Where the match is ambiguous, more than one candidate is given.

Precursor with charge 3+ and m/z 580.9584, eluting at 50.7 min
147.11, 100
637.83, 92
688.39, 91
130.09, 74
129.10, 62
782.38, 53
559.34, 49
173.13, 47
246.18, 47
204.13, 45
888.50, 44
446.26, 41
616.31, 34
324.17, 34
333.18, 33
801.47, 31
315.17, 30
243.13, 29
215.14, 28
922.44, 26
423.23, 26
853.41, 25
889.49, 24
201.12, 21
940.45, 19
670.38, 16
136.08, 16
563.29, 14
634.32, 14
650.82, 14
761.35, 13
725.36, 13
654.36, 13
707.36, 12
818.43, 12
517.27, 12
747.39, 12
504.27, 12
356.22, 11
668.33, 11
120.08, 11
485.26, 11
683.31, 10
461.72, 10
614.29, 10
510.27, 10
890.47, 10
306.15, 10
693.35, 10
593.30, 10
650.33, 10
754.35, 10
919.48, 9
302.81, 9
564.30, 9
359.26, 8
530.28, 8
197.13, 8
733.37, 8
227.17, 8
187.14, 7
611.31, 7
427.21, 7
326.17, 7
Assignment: AGAEREFKGLGDC[Trioxidation]LVK 0.40
Explained peaks: 147.11 is y1; 130.09 is y1-NH3; 129.10 is y1-H2O; 246.18 is y2; 616.31 is b12++; 761.35 is b7; 120.08 is imm(F); 614.29 is b6; 510.27 is y4; 564.30 is y10++; 359.26 is y3; 530.28 is b10++

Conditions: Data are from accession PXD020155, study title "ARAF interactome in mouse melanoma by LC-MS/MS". Source organism: Mus musculus. The sample: strain: NRAS-mutated mouse melanoma cells; material: cultured melanoma cells; medium: HAM F-12 with 10% fetal bovine serum; extract: anti-ARAF immunoprecipitation, on-bead tryptic digest. The sample was digested using trypsin. Instrument: Q Exactive HF-X; fragmentation: HCD.